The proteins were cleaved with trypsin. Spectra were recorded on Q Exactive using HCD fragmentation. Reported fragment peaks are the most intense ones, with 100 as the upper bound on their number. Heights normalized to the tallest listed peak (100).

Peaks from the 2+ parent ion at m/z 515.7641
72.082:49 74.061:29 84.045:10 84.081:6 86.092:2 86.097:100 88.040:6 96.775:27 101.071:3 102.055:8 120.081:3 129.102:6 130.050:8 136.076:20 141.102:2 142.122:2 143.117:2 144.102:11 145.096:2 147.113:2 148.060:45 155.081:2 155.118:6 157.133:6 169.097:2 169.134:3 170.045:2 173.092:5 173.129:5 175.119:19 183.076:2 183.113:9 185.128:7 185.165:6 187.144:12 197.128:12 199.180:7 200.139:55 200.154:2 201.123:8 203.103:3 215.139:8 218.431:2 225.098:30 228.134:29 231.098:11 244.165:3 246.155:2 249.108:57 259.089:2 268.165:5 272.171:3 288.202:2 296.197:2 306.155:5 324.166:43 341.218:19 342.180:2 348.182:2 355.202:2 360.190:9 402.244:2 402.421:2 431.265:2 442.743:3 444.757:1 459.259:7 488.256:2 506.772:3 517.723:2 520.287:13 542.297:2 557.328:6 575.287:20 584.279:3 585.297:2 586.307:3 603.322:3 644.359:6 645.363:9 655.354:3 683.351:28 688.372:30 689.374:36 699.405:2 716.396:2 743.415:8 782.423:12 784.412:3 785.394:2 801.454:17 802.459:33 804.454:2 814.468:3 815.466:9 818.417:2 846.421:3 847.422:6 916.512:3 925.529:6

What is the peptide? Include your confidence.
SHVPVYVTE (prob. 99%)

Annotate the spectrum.
249.108 is y2 | 72.082 is immonium V | 148.060 is y1 | 324.166 is b3 | 225.098 is b2 | 74.061 is immonium T | 683.351 is b6 | 136.076 is immonium Y | 520.287 is b5 | 782.423 is b7 | 231.098 is y2-H2O | 84.045 is immonium E-H2O | 360.190 is internal-PVY | 102.055 is immonium E | 130.050 is y1-H2O | 459.259 is internal-VPVY | 306.155 is b3-H2O | 655.354 is a6 | 342.180 is b6^2+ | 296.197 is internal-VPV

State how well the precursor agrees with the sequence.
With a calculated m/z of 515.7638, the error comes to +0.5 ppm.

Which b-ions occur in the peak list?
b2, b3, b5, b6 and b7.

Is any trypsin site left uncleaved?
Zero.

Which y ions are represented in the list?
y1 and y2.